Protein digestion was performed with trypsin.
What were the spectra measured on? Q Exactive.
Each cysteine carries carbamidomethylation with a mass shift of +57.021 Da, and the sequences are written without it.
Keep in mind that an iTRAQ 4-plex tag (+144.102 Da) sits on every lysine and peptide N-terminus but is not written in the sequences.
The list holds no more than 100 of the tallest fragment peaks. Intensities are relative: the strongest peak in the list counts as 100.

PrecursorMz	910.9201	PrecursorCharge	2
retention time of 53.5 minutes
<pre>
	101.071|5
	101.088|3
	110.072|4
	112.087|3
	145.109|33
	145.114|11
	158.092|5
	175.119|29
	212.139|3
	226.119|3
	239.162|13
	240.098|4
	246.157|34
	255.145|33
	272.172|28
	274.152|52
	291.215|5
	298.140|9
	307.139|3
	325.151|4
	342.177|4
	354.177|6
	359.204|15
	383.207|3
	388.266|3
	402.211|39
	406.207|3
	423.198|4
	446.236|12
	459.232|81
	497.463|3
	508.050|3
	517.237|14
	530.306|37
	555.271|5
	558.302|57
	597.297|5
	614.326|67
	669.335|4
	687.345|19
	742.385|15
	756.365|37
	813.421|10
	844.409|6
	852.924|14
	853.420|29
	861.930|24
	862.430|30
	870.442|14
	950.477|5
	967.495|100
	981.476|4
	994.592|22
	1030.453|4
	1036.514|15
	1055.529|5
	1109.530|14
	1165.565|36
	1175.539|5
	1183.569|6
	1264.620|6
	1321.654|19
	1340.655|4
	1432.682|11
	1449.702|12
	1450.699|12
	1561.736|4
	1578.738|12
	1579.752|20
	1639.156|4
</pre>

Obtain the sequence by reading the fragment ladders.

The precursor has m/z 910.9201 and charge 2+, which gives a neutral mass of 1819.826 Da.

y series, C-terminal residue first, counted from water plus a proton (19.018):
y1 175.119: +156.101 = R
y2 272.172: +97.053 = P
y3 359.204: +87.032 = S
y4 446.236: +87.032 = S
y6 614.326: +168.090 = possibly A + P (order not shown)
y7 742.385: +128.059 = Q
y8 813.421: +71.036 = A
y9 870.442: +57.021 = G
y10 967.495: +97.053 = P
From the last y ion to the whole peptide (MH+): 853.34 = residues left unassigned

The b-ion series, read from the N-terminus, with a start of 1.007 (one proton):
b1 274.152: +273.145 = E with the terminal +144.10
b2 402.211: +128.059 = Q
b3 459.232: +57.021 = G
b4 558.302: +99.070 = V
b5 687.345: +129.043 = E

The complement of y 967.495 lies 167.00 from b 687.345: S(+79.97)

Putting the steps together: EQGVES[+79.9663]PGAQ[gap 168.090]SSPR. This is not a full sequence.

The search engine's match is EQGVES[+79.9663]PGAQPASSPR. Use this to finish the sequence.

168.090 = PA (calculated 168.090)
Whole peptide: calculated 1819.822 Da, measured 1819.826.

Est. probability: 0.99
Explained peaks: 101.071 imm Q, 112.087 imm R-17, 145.109 tag ion, 158.092 y1-17, 175.119 y1, 226.119 int QP, 246.157 a1, 255.145 y2-17, 272.172 y2, 274.152 b1, 342.177 y3-17, 354.177 int PGAQ, 359.204 y3, 402.211 b2, 446.236 y4, 459.232 b3, 530.306 a4, 558.302 b4, 597.297 y6-17, 614.326 y6, 669.335 b5-18, 687.345 b5, 742.385 y7, 756.365 b6-98, 813.421 y8, 853.420 b7-98, 861.930 precursor-98^2, 862.430 precursor-98^2+i, 870.442 y9, 950.477 y10-17, 967.495 y10, 981.476 b9-98, 1036.514 y11-98, 1109.530 b10-98, 1165.565 y12-98, 1264.620 y13-98, 1321.654 y14-98, 1449.702 y15-98, 1450.699 y15-98+i